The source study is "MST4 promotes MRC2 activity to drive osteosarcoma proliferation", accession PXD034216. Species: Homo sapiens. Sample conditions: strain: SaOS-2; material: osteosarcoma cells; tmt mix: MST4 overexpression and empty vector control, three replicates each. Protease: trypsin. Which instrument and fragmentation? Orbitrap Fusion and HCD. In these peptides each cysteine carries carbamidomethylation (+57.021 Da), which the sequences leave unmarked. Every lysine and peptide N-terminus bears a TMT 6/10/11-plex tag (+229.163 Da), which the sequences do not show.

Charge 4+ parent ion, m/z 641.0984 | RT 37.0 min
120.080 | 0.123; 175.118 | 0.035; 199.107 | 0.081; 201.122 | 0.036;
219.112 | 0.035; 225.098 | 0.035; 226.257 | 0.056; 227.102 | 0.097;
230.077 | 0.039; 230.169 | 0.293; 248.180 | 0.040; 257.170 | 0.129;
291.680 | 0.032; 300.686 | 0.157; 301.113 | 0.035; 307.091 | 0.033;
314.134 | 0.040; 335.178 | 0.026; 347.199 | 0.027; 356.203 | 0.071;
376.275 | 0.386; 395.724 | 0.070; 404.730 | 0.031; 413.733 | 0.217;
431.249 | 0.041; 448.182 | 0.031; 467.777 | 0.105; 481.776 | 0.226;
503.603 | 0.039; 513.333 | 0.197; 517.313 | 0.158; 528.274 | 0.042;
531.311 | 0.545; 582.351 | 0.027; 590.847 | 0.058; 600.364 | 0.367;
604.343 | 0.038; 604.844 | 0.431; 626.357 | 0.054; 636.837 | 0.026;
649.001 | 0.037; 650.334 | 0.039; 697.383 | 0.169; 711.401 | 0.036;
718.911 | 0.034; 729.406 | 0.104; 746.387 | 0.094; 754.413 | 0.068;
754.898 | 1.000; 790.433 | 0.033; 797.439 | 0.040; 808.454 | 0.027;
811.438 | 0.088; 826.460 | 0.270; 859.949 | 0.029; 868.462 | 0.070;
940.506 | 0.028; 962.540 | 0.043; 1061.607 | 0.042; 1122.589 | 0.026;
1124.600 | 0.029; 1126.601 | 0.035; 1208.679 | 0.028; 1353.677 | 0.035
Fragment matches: 376.275 -> y(1)+ +K | 513.333 -> y(2)+ +H | 257.170 -> y(2)++ | 600.364 -> y(3)+ +S | 300.686 -> y(3)++ | 729.406 -> y(4)+ +E | 826.460 -> y(5)+ +P | 413.733 -> y(5)++ | 940.506 -> y(6)+ +N | 431.249 -> b(3)++ +KNC | 962.540 -> b(4)+ +T | 481.776 -> b(4)++ | 1061.607 -> b(5)+ +V | 531.311 -> b(5)++ | 1208.679 -> b(6)+ +F | 604.844 -> b(6)++ | 697.383 -> b(8)++ +AN | 754.898 -> b(9)++ +D | 811.438 -> b(10)++ +L | 868.462 -> b(11)++ +N | 582.351 -> y(3)-H2O+ | 291.680 -> y(3)-H2O++ | 711.401 -> y(4)-H2O+ | 356.203 -> y(4)-H2O++ | 808.454 -> y(5)-H2O+ | 404.730 -> y(5)-H2O++ | 746.387 -> b(9)-NH3++ | 859.949 -> b(11)-NH3++ | 636.837 -> parent-NH3++++ | 199.107 -> internal PE-CO | 201.122 -> internal TV | 219.112 -> internal FA | 225.098 -> internal SH | 227.102 -> internal PE | 230.077 -> internal ND | 301.113 -> internal AND | 314.134 -> internal PES | 448.182 -> internal FAND | 120.080 -> immonium F | 230.169 -> intact tag
Rank 1: KNCTVFANDLNPESHK - near certain
Chemical formula: C103[13C]12H184N27[15N]3O33S
Mass error: -1.2 ppm
Backbone bonds with an ion: 12 of 15
Protein match: tRNA (guanine(37)-N(1))-methyltransferase (TRMT5, Q32P41)
Species: Homo sapiens
Order taken from the database: K1-C3, A7-N8